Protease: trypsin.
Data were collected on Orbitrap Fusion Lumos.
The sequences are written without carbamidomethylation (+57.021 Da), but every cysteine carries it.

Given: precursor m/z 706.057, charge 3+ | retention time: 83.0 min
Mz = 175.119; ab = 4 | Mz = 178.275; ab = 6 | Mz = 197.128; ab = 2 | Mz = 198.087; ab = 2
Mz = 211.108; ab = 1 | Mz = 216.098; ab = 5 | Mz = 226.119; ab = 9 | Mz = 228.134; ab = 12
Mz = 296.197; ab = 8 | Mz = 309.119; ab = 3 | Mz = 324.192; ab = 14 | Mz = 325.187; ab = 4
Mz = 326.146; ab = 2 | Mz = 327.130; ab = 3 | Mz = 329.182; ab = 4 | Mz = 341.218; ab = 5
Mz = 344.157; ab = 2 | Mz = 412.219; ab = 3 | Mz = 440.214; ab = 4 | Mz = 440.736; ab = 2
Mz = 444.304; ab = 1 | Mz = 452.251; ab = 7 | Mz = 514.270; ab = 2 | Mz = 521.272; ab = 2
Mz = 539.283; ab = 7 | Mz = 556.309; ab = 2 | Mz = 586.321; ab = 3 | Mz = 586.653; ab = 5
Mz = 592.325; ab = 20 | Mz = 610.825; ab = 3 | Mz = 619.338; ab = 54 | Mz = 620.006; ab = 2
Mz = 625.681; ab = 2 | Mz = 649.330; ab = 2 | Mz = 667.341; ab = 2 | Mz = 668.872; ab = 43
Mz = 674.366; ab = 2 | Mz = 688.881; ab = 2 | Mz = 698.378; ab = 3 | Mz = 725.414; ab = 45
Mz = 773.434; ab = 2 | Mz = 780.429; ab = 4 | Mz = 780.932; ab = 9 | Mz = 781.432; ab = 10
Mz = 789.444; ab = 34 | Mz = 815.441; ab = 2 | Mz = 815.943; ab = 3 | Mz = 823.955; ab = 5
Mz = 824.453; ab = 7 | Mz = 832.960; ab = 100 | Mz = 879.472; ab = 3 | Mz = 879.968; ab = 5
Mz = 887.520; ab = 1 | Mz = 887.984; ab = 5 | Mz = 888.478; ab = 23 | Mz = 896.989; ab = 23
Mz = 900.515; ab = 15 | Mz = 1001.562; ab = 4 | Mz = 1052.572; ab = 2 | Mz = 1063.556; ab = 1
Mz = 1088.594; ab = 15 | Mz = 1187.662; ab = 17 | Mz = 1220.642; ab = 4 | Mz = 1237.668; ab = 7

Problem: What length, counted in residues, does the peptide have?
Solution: It has 18 residues.

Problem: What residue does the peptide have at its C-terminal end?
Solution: Arginine, R.

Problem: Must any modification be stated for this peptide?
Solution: Yes, the peptide bears cyclisation to pyroglutamate on the N-terminus.

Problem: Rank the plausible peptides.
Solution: [Gln->pyro-Glu]-QLVQSQIVPIFGYSELRR (prob. 99%)

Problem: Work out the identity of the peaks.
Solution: 175.119 y1, 444.304 y3, 440.736 y7 2+, 514.270 y8 2+, 1237.668 y10, 619.338 y10 2+, 668.872 y11 2+, 725.414 y12 2+, 789.444 y13 2+, 832.960 y14 2+, 896.989 y15 2+, 324.192 b3, 452.251 b4, 539.283 b5, 667.341 b6, 780.429 b7, 1220.642 y10-NH3, 610.825 y10-NH3 2+, 780.932 y13-NH3 2+, 823.955 y14-H2O 2+, 824.453 y14-NH3 2+, 887.984 y15-H2O 2+, 888.478 y15-NH3 2+, 521.272 b5-H2O, 649.330 b6-H2O, 197.128 a2, 296.197 a3, 198.087 QS-H2O internal, 216.098 QS internal, 228.134 VQ internal, 326.146 QSQ-H2O internal, 329.182 SQI internal, 341.218 LVQ internal, 344.157 QSQ internal, 781.432 y13-NH3 2+ iso1

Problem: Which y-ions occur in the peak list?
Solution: y1, y3, y7, y8, y10, y11, y12, y13, y14 and y15.

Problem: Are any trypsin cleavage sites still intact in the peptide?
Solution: 1 missed: after R17.

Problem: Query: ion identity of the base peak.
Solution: The ion y14 2+ accounts for m/z 832.960: the last 14 residues (SQIVPIFGYSELRR), charge 2+.

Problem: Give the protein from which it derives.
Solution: Cell division control protein 45 (CDC45, Q08032), residues 52 to 69.